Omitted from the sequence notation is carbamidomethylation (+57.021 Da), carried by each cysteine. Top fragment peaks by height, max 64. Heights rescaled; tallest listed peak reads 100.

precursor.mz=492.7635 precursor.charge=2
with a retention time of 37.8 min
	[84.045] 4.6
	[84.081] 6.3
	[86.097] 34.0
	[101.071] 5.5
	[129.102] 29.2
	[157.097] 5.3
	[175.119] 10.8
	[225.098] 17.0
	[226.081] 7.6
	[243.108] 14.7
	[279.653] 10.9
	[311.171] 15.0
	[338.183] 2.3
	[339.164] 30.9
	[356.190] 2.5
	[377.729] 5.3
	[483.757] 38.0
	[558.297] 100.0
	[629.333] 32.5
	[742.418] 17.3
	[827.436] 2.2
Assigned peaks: [(175.12, "y1 +R"), (558.30, "y5"), (279.65, "y5^2+"), (629.33, "y6 +A"), (742.42, "y7 +L"), (243.11, "b2 +QN"), (356.19, "b3 +L"), (225.10, "b2-H2O"), (226.08, "b2-NH3"), (338.18, "b3-H2O"), (339.16, "b3-NH3"), (101.07, "a1"), (483.76, "precursor-H2O^2+"), (84.05, "immonium Q-NH3"), (86.10, "immonium L/I")]
Ranked matches:
  QNLAPSQAR | 99%
Modifications: none; Formula: C40H69N15O14; Monoisotopic mass: 983.5148 Da; Precursor mass error: -2.4 ppm; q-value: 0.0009; Species: Pseudomonas putida

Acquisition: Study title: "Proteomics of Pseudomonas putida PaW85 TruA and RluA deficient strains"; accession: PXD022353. The material is from Pseudomonas putida KT2440. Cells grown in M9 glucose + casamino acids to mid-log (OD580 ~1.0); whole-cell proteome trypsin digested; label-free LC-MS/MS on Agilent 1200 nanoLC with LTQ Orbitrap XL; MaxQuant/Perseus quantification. The protease here was trypsin. Recorded on LTQ Orbitrap XL.